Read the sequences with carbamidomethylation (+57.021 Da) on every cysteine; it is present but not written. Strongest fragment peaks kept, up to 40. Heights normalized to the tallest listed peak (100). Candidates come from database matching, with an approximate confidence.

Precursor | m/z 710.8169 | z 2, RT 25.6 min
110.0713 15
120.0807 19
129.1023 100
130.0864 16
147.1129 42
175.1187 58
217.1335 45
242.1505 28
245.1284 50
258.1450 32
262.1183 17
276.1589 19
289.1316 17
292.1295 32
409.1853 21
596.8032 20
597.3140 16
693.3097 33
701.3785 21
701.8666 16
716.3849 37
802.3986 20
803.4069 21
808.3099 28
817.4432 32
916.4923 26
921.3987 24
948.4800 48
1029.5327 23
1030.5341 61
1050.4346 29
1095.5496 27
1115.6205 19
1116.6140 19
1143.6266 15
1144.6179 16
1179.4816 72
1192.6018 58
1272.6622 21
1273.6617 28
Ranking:
#1 IQEELDEEMER (99%)
Modifications: none
Calculated mass: 1419.6188 Da
Mass error: +0.3 ppm
Matched intensity: 19%
Bonds covered: 5 of 10
Protein's organism: Bos taurus
Peak identities:
mz,ion
175.1187,y1 +R
808.3099,y6
921.3987,y7 +L
1050.4346,y8 +E
1179.4816,y9 +E
242.1505,b2 +IQ

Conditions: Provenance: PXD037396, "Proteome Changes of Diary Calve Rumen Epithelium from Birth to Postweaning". The analysed material came from Bos taurus. Sample details: strain: Holstein; material: rumen epithelium. The protein sample was treated with trypsin for digestion. Measured on Q Exactive HF (HCD).